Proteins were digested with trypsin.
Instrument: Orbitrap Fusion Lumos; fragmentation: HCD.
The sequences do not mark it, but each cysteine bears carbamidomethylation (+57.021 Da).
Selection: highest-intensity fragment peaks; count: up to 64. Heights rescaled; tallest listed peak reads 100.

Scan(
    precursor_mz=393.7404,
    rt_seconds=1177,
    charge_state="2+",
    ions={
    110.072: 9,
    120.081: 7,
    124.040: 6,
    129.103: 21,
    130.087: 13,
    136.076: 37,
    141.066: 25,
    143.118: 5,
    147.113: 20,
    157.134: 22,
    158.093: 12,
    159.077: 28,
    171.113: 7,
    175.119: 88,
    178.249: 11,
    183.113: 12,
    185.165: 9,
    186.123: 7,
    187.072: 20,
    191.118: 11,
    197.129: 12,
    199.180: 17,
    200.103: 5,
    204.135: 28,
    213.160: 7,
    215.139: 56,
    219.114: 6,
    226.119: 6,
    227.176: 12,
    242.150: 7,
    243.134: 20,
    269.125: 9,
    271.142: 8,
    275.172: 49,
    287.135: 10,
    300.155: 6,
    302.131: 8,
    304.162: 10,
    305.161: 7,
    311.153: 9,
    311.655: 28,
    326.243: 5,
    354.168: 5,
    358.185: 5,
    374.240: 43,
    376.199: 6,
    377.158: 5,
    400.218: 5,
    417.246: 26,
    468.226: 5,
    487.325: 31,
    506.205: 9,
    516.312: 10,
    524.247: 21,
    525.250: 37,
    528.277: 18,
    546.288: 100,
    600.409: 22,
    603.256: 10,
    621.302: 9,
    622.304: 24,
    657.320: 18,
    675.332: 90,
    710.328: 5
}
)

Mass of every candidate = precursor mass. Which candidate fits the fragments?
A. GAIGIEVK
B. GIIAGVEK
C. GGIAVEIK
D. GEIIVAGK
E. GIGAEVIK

D, peptide GEIIVAGK. The matched b and y ions number 2 for A, 2 for B, 1 for C, 8 for D and 2 for E.

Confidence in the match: 99%
Marked peaks:
  147.113 y1 +K
  204.135 y2 +G
  275.172 y3 +A
  374.240 y4 +V
  487.325 y5 +I
  600.409 y6 +I
  187.072 b2 +GE
  300.155 b3 +I
  129.103 y1-H2O
  130.087 y1-NH3
  186.123 y2-H2O
  159.077 a2
  326.243 int(IIV)